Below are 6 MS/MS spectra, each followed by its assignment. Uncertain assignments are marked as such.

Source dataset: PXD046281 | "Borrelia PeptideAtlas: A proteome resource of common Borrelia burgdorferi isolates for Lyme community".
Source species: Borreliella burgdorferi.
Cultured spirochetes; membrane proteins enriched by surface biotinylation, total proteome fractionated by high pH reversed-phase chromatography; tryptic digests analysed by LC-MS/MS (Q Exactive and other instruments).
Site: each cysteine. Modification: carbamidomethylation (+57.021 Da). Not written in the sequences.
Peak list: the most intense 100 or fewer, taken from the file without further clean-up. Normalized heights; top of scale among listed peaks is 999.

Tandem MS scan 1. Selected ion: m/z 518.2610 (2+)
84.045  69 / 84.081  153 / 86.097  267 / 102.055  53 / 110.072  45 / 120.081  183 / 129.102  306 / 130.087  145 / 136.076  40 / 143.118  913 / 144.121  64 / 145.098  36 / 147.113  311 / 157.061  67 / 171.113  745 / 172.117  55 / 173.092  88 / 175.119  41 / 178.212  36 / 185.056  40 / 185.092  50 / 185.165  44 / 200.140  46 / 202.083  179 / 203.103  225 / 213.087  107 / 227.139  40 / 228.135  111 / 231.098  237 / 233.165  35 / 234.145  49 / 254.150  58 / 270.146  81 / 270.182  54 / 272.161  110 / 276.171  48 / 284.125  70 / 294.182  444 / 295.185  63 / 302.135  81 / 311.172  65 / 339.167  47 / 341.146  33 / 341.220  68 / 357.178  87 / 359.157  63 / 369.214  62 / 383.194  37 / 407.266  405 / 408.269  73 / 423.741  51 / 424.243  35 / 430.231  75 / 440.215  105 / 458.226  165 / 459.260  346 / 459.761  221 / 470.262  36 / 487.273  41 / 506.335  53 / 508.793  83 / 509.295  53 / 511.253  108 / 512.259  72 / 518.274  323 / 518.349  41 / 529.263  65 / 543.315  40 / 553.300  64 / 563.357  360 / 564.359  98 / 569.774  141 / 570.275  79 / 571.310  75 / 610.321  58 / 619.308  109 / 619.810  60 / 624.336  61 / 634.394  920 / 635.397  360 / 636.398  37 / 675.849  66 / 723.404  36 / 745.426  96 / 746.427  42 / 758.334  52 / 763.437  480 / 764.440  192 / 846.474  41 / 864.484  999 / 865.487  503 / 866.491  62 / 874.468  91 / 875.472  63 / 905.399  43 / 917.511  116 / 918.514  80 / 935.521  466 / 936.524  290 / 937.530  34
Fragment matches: no ion series assigned
Best candidate: none found

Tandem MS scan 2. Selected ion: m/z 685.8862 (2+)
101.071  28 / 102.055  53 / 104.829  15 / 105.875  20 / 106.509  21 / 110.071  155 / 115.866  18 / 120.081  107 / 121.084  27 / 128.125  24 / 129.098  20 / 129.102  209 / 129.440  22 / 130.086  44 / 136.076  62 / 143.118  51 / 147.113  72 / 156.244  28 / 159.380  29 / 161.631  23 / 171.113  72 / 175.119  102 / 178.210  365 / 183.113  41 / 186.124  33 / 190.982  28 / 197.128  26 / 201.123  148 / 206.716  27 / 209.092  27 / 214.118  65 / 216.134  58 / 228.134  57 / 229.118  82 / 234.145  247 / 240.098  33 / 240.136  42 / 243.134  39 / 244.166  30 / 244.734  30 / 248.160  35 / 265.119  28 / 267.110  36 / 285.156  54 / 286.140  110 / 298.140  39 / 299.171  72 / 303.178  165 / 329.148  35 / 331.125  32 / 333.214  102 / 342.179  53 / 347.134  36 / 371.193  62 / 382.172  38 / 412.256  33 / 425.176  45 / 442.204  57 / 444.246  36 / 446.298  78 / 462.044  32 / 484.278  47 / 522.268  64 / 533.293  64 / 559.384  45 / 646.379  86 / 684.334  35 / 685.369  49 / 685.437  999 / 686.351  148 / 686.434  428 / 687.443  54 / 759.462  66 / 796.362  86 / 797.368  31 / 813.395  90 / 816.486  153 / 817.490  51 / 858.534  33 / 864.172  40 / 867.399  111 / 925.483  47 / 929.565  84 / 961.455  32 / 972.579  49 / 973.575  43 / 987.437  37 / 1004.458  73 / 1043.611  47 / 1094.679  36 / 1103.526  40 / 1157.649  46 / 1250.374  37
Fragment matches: y1 +K at 147.11, y2 +S at 234.15, y3 +V at 333.21, y4 +L at 446.30, y5 +L at 559.38, y7 +EQ at 816.49, y8 +L at 929.57, y9 +N at 1043.61, y10 +N at 1157.65, y1-H2O at 129.10, y1-NH3 at 130.09, y2-H2O at 216.13, a3 at 299.17, internal LNN at 342.18, internal LEQ at 371.19, internal LEQL at 484.28, immonium Q at 101.07, immonium E at 102.06, y7 M+1 at 817.49
Best candidate: [+42.0106]-GLNNLEQLLVSK as its M+1 isotope (toss-up, 60%); alternatively [+42.0106]-GLN[+0.9840]NLEQLLVSK (long shot, 35%)
Deamidation and a 13C precursor both add about 1 Da.

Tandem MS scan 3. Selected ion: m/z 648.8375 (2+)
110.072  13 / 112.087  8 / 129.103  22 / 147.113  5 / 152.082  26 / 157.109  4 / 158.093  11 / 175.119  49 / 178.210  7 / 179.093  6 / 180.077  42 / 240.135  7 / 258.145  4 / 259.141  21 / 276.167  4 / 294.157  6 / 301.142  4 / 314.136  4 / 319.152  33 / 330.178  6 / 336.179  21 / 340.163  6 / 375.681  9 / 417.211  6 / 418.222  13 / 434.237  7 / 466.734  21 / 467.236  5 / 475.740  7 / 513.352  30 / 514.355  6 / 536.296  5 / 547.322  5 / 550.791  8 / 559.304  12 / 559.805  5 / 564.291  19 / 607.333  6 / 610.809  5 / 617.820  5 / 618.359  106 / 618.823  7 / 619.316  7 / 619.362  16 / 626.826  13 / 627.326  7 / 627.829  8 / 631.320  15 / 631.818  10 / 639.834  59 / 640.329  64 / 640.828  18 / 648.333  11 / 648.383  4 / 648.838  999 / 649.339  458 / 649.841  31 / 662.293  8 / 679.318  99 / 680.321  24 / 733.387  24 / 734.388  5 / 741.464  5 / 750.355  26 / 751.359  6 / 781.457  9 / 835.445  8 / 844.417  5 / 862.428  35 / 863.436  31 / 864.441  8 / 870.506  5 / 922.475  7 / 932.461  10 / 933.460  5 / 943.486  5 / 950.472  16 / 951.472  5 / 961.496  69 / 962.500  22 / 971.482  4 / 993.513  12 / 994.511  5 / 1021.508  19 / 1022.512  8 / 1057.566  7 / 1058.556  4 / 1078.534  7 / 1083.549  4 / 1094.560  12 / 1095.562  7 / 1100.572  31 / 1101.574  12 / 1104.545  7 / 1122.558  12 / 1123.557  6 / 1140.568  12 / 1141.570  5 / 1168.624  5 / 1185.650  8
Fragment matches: y1 +R at 175.12, y2 +T at 276.17, y4 +SA at 434.24, y5 +L at 547.32, y6 +A at 618.36, y7 +D at 733.39, y8 +E at 862.43, y9 +V at 961.50, y10++ +R at 559.30, b1 +[+42.0106]-H at 180.08, b2 +R at 336.18, b4 +VE at 564.29, b5 +D at 679.32, b5++ at 340.16, b6 +A at 750.36, b6++ at 375.68, b8 +LS at 950.47, b8++ at 475.74, b9 +A at 1021.51, b10 +T at 1122.56, y1-H2O at 157.11, y1-NH3 at 158.09, y2-NH3 at 259.14, y3-NH3 at 330.18, y4-NH3 at 417.21, y8-H2O at 844.42, y9-H2O at 943.49, y10-NH3 at 1100.57, y10-NH3++ at 550.79, b2-NH3 at 319.15, b3-NH3 at 418.22, b5-NH3 at 662.29, b8-H2O at 932.46, b8-H2O++ at 466.73, b10-H2O at 1104.55, a1 at 152.08, a4 at 536.30, a8 at 922.48, a9 at 993.51, a10 at 1094.56, parent-H2O++ at 639.83, parent-NH3++ at 640.33, parent++ at 648.84, immonium H at 110.07, immonium R-NH3 at 112.09, b8-H2O++ M+1 at 467.24, y10++ M+1 at 559.81, y6 M+1 at 619.36, parent-NH3++ M+1 at 640.83, parent++ M+1 at 649.34, parent++ M+2 at 649.84, b5 M+1 at 680.32, y7 M+1 at 734.39, b6 M+1 at 751.36, y8 M+1 at 863.44, y8 M+2 at 864.44, b8-H2O M+1 at 933.46, b8 M+1 at 951.47, y9 M+1 at 962.50, a9 M+1 at 994.51, b9 M+1 at 1022.51, a10 M+1 at 1095.56, y10-NH3 M+1 at 1101.57, b10 M+1 at 1123.56
Best candidate: [+42.0106]-HRVEDALSATR (near certain, 99%)

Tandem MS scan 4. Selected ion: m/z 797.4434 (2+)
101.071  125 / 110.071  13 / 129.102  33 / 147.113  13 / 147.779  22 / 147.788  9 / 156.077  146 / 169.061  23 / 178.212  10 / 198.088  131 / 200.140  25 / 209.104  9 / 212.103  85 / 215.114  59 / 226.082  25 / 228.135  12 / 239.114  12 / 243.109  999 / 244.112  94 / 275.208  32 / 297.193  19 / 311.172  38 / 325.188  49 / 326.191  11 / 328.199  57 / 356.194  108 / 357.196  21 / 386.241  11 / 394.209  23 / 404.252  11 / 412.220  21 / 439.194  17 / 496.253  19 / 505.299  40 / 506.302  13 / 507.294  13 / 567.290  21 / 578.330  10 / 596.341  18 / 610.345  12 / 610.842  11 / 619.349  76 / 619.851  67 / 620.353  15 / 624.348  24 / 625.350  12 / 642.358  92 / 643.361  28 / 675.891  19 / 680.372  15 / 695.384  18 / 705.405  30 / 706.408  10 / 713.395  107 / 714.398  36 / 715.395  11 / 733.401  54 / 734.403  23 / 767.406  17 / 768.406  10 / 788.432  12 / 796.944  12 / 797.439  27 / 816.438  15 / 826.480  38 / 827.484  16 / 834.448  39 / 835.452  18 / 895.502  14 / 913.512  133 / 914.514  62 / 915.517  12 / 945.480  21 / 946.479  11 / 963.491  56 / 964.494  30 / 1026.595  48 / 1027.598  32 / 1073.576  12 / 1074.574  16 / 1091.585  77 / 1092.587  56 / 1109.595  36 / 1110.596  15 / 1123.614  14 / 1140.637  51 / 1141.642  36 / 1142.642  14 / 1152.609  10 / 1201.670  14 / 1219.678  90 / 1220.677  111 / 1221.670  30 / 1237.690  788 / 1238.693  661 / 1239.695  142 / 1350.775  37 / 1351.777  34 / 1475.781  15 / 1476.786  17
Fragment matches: y1 +H at 156.08, b5 at 642.36, b6 +A at 713.40, b7 +L at 826.48, b8 +S at 913.51, b9 +I at 1026.60, b10++ +E at 578.33, b5-H2O at 624.35, b6-H2O at 695.38, b8-H2O at 895.50, immonium H at 110.07, b5-H2O M+1 at 625.35, b5 M+1 at 643.36, b6 M+1 at 714.40, b6 M+2 at 715.40, b7 M+1 at 827.48, b8 M+1 at 914.51, b8 M+2 at 915.52, b9 M+1 at 1027.60
Best candidate: [+42.0106]-MGVRRALSIEAVLH (very likely, 90%)

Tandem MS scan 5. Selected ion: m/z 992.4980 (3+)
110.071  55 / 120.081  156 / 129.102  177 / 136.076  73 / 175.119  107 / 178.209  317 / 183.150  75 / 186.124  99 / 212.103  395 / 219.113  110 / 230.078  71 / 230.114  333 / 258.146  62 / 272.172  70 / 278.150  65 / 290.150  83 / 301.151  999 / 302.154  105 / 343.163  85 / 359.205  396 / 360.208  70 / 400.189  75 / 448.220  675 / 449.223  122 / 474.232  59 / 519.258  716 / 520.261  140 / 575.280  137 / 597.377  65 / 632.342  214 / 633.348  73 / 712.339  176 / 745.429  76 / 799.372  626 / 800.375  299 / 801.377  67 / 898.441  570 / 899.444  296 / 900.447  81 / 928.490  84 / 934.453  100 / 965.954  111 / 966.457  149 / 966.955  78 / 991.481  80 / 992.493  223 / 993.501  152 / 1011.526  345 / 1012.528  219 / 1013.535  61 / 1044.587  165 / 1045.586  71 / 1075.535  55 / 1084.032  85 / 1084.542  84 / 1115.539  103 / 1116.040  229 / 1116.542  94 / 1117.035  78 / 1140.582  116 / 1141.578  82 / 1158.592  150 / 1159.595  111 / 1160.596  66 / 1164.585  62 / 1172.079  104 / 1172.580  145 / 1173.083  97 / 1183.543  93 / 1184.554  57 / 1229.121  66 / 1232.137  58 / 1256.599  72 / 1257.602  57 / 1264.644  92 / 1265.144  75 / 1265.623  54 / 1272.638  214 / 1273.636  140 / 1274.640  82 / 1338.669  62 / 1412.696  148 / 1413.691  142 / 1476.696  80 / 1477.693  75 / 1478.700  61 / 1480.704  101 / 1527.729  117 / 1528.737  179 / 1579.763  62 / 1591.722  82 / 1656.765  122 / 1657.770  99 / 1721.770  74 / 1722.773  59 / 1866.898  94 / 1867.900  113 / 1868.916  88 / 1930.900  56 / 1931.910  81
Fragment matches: y1 +R at 175.12, y2 +P at 272.17, y3 +S at 359.21, y4 +D at 474.23, y5 +T at 575.28, y6 +H at 712.34, y7 +S at 799.37, y7++ at 400.19, y8 +V at 898.44, y9 +I at 1011.53, y10 +F at 1158.59, y11 +N at 1272.64, y13 +GM[+15.9949] at 1476.70, y14 +D at 1591.72, y17 +PIE at 1930.90, y17++ at 965.95, y20++ +GKN[+0.9840] at 1116.04, y22++ +II at 1229.12, y23++ +A at 1264.64, b10 at 1044.59, y10-H2O at 1140.58, y13-CH4SO at 1412.70, y14-CH4SO at 1527.73, y15-CH4SO at 1656.77, y17-CH4SO at 1866.90, y20-CH4SO++ at 1084.03, internal AFA at 290.15, internal GKN[+0.9840] at 301.15, immonium H at 110.07, immonium F at 120.08, internal GKN[+0.9840] M+1 at 302.15, y3 M+1 at 360.21, y7 M+1 at 800.38, y7 M+2 at 801.38, y8 M+1 at 899.44, y8 M+2 at 900.45, y17++ M+1 at 966.46, y17++ M+2 at 966.96, y9 M+1 at 1012.53, y9 M+2 at 1013.54, b10 M+1 at 1045.59, y20-CH4SO++ M+1 at 1084.54, y20++ M+1 at 1116.54, y20++ M+2 at 1117.04, y10-H2O M+1 at 1141.58, y10 M+1 at 1159.60, y10 M+2 at 1160.60, y23++ M+1 at 1265.14, y11 M+1 at 1273.64, y11 M+2 at 1274.64, y13-CH4SO M+1 at 1413.69, y13 M+1 at 1477.69, y13 M+2 at 1478.70, y14-CH4SO M+1 at 1528.74, y15-CH4SO M+1 at 1657.77, y17-CH4SO M+1 at 1867.90, y17-CH4SO M+2 at 1868.92, y17 M+1 at 1931.91
Best candidate: [+42.0106]-SVAFAIIGKN[+0.9840]PIEDGM[+15.9949]NFIVSHTDSPR as its M+1 isotope (likely, 70%); alternatively [+42.0106]-SVAFAIIGKNPIEDGM[+15.9949]NFIVSHTDSPR as its M+2 isotope (long shot, 15%)
Deamidation and a 13C precursor both add about 1 Da.

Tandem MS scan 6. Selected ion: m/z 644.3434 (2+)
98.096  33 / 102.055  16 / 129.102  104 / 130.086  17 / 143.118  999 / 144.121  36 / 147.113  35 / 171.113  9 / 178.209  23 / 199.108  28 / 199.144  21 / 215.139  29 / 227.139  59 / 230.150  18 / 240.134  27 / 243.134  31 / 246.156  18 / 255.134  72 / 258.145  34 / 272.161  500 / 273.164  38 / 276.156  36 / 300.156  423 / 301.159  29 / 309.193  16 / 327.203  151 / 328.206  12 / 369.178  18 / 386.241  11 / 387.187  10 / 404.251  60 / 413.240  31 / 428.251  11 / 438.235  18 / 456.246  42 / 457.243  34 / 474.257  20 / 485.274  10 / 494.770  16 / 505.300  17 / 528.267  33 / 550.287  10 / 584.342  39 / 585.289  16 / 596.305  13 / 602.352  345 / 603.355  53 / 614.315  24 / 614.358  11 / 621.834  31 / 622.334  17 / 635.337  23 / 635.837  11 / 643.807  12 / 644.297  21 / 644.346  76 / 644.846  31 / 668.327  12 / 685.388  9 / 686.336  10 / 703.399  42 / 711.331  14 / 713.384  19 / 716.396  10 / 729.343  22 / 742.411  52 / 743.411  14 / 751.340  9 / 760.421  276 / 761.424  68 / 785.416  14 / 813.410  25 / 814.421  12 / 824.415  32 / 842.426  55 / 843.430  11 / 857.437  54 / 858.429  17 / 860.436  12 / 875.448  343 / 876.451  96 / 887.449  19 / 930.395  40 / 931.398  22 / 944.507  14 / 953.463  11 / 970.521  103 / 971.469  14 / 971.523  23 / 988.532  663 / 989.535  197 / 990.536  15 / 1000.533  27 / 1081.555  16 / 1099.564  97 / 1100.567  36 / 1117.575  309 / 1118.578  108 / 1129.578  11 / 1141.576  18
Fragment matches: no ion series assigned
Best candidate: no reliable match